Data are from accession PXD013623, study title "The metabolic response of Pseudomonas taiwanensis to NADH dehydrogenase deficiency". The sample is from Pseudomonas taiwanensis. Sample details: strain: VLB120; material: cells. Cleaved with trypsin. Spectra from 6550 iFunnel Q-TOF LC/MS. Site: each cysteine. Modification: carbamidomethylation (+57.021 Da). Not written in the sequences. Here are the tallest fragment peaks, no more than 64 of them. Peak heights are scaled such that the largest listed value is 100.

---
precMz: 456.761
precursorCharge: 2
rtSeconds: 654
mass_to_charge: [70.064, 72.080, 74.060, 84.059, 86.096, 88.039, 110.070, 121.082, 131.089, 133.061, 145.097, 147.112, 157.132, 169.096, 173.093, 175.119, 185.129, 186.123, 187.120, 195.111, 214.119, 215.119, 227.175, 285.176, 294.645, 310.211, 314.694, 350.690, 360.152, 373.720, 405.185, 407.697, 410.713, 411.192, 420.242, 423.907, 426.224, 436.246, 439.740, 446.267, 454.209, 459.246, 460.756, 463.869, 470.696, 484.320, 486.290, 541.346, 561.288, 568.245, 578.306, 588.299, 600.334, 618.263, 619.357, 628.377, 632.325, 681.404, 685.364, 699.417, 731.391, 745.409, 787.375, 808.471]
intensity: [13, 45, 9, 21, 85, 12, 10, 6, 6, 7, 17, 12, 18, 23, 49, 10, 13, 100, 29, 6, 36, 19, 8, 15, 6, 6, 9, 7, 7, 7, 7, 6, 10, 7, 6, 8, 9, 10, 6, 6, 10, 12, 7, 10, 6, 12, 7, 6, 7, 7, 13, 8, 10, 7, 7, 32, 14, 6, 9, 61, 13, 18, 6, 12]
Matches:
  NVASGPLVR	98%
Modified residues: none
From protein: Lipoyl synthase (lipA, A0ABR6VCL6)
Location: 304-312
Order taken from the database: N1-V2, P6-V8
Matched peaks: 70.064: P immonium; 72.080: V immonium; 86.096: L/I immonium; 175.119: y1; 186.123: a2; 214.119: b2; 310.211: int PLV; 314.694: y6^2; 484.320: y4; 541.346: y5; 628.377: y6; 681.404: y7-H2O; 699.417: y7